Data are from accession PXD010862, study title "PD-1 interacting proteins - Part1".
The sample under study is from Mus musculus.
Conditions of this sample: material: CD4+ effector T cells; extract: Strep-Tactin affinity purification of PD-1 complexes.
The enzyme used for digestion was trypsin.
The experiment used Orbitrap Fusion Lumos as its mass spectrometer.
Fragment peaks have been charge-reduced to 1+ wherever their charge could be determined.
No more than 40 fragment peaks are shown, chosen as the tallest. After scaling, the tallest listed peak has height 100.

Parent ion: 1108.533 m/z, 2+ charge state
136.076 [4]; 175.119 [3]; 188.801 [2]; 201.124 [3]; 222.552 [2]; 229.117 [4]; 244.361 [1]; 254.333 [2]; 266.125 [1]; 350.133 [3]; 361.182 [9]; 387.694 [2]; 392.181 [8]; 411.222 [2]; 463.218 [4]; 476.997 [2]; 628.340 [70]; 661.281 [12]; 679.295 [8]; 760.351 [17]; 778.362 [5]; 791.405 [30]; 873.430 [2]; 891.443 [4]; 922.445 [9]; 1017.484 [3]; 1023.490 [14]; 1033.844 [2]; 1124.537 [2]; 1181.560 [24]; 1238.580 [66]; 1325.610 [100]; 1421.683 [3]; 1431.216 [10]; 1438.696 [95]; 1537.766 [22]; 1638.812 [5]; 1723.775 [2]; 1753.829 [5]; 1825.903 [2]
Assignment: DLYAN(deam)TVLSGGTTMYPGIADR, probability 50% / DLYAN(deam)TVLSGGTTMYPGLADR, probability 50%
Mass alone cannot separate the I and L versions.
Measured neutral mass: 2215.051 Da
Ions assigned for the leading candidate: immonium Y at 136.076, y1 at 175.119, a2 at 201.124, b2 at 229.117, internal YAN(deam) at 350.133, y3 at 361.182, b3 at 392.181, b4 at 463.218, y6 at 628.340, b6-H2O at 661.281, b6 at 679.295, b7-H2O at 760.351, b7 at 778.362, y7 at 791.405, b8-H2O at 873.430, b8 at 891.443, y8 at 922.445, b10-H2O at 1017.484, y9 at 1023.490, y10 at 1124.537, y11 at 1181.560, y12 at 1238.580, y13 at 1325.610, y14 at 1438.696, y15 at 1537.766, y16 at 1638.812, y17 at 1753.829